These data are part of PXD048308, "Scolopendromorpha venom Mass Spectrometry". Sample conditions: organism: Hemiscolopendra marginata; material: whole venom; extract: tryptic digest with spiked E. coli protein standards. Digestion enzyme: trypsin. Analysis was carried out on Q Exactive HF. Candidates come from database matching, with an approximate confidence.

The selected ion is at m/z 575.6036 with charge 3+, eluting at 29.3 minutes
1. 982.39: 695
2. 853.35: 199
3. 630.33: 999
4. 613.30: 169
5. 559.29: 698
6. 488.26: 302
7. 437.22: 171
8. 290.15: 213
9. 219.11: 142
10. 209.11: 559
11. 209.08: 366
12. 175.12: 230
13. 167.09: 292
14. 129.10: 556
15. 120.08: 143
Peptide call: ELH(cam)WDDEIAANAQR - 30%; (cam)-ELHWDDEIAANAQR - 30%; E(cam)LHWDDEIAANAQR - 5%
Interpreted peaks for the first candidate:
175.12	y1
488.26	y4
559.29	y5
630.33	y6
437.22	b3
219.11	b3²⁺
853.35	b6
982.39	b7
613.30	y6-NH3